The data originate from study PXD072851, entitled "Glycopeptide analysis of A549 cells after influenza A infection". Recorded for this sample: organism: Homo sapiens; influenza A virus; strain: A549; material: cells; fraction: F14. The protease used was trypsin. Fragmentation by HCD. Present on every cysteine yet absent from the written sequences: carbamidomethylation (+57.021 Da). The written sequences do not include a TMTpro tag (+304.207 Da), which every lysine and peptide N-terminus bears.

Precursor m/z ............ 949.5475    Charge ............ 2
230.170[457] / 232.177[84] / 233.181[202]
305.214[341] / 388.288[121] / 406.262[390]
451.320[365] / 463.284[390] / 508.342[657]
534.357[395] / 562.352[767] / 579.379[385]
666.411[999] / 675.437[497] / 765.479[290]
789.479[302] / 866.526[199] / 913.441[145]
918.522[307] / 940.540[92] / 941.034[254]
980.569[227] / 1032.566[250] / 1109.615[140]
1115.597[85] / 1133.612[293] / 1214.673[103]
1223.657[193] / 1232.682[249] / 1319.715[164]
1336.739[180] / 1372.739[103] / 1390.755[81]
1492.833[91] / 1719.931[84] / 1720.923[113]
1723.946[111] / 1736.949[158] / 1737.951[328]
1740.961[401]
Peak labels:
ion	m/z
y1	451.320
y2	508.342
y3	579.379
y4	666.411
y5	765.479
y6	866.526
y7	980.569
y8	1109.615
y9	1223.657
y10	1336.739
y12	1492.833
b1	406.262
b2	463.284
b3	562.352
b4	675.437
b5	789.479
b6	918.522
b7	1032.566
b8	1133.612
b9	1232.682
b10	1319.715
b11	1390.755
b8-H2O	1115.597
b9-H2O	1214.673
b11-H2O	1372.739
a3	534.357
precursor-H2O^2+	940.540
precursor-NH3^2+	941.034
tag ion	305.214
Candidates, best first:
  TGVLNENTVSAGK (0.99)
Monoisotopic mass: 1897.0766 Da; Explained intensity: 80%; Bond coverage: 12 of 12; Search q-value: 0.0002; Precursor neutral mass: 1897.080 Da; Order not shown by the fragments: none